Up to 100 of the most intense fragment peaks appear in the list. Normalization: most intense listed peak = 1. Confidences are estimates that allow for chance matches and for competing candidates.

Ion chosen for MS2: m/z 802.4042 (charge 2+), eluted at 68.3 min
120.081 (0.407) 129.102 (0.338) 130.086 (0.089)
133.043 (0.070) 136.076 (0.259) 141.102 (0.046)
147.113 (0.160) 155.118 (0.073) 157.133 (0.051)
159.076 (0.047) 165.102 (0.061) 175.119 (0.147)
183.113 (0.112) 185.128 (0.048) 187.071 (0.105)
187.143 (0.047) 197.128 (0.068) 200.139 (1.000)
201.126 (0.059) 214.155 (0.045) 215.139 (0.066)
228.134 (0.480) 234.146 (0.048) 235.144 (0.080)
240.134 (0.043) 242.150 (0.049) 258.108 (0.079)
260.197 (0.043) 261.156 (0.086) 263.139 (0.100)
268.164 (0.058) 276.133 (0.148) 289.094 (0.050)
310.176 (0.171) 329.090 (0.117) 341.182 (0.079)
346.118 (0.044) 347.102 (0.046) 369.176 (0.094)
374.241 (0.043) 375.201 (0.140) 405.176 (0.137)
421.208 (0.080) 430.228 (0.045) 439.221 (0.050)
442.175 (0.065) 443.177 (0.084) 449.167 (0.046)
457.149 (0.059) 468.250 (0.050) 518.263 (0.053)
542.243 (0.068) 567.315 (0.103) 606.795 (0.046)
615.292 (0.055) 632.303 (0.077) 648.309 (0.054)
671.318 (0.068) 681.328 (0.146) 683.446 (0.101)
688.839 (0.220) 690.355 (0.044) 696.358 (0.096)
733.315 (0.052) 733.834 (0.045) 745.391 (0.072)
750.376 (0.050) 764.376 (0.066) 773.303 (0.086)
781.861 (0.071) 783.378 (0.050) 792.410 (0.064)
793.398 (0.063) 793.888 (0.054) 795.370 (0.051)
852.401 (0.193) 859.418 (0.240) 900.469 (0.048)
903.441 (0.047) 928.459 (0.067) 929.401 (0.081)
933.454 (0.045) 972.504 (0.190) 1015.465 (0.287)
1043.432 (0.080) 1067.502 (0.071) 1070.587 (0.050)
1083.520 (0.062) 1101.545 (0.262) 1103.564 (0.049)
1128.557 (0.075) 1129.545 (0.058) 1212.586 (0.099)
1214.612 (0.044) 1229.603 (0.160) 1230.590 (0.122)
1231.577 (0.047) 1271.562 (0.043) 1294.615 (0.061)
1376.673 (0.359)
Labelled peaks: 120.081 imm F, 129.102 y1-H2O, 130.086 y1-NH3, 136.076 imm Y, 147.113 y1, 200.139 a2, 228.134 b2, 258.108 int QE, 276.133 int FQ, 310.176 y2, 375.201 b3, 405.176 int FQE, 421.208 y3-H2O, 439.221 y3, 518.263 int IFQE, 567.315 y4, 606.795 y9-NH3^2+, 632.303 b5, 688.839 y10^2+, 696.358 y5, 745.391 b6, 793.398 precursor-H2O^2+, 793.888 precursor-NH3^2+, 859.418 y6, 972.504 y7, 1101.545 y8, 1212.586 y9-NH3, 1229.603 y9, 1376.673 y10
Possible identities:
1. NIFQEIYEKEYK (0.99)
Formula: C75H110N16O23
Bond coverage: 10 of 11
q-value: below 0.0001
Protein's organism: Nasonia vitripennis

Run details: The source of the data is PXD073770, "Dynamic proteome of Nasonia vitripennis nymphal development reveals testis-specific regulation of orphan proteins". The sample was taken from Nasonia vitripennis. Protease for the digest: trypsin. Instrument used: Q Exactive HF.